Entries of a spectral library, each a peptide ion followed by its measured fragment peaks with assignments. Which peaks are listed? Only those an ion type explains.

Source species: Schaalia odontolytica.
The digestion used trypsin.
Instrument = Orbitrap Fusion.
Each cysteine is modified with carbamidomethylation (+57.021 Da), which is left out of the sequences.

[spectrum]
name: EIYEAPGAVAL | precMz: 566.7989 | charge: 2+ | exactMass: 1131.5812
Ion m/z	INTENSITY	assignment
132.102	55	y1
136.076	42	immonium Y
203.139	74	y2
215.139	52	a2
243.133	12	b2
588.265	18	b5-H2O
606.280	26	b5
727.395	13	y8
742.343	12	b7-H2O
760.352	27	b7
831.388	100	b8
930.459	23	b9
Estimated confidence: 99%

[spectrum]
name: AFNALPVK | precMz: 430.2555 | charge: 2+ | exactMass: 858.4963
Ion m/z	INTENSITY	assignment
120.081	67	immonium F
129.102	40	y1-H2O
130.086	5	y1-NH3
147.113	15	y1
169.133	30	PV-CO internal
185.128	2	AL internal
191.118	64	a2
197.128	12	PV internal
219.113	10	b2
229.155	5	y2-NH3
262.118	6	FN internal
299.171	11	NAL internal
325.222	3	y3-H2O
333.155	9	b3
343.233	100	y3
404.193	2	b4
456.318	14	y4
527.355	20	y5
624.371	17	y6-NH3
641.397	70	y6
771.439	6	y7-NH3
788.463	8	y7
Estimated confidence: 99%